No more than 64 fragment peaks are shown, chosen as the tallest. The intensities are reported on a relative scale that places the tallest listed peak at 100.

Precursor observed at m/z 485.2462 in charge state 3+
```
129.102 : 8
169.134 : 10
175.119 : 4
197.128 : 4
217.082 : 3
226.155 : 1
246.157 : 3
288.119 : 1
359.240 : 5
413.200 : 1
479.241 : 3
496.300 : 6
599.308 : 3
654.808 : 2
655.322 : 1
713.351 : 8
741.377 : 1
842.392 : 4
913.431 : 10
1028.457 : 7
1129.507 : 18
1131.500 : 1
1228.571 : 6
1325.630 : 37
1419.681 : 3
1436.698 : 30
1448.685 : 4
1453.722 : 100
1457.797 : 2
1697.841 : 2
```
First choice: KPVTDAENCHLAR [very strong, 99%]
Modified residues: none
Formula: C60H100N20O20S
Error: +1.7 ppm
Explained intensity: 82%
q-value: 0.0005
Measured neutral mass: 1452.717 Da
Stretches of unproven order: none
Peak assignments: y1 175.119, y2 246.157, y3 359.240, y4 496.300, y5 599.308, y6 713.351, y7 842.392, y8 913.431, y9 1028.457, y10 1129.507, y11 1228.571, y12 1325.630, b2 226.155, b7 741.377, y12-NH3++ 654.808, precursor-H2O+++ 479.241, precursor 1453.722, PV-CO internal 169.134, PV internal 197.128, TD internal 217.082, TDA internal 288.119, PVTD internal 413.200

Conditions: Culture supernatant lysed in LDS buffer with beta-mercaptoethanol, heated, sonicated, bead-disrupted; proteins bound to Sera-Mag beads (SP3), ethanol-washed, on-bead trypsin digestion 15 min at 50°C; LC-MS/MS on Q Exactive. Experimental condition: strain: Vero; material: cell culture supernatant; extract: SP3 bead-based trypsin digest. Enzyme used for proteolysis: trypsin. Instrument: Q Exactive.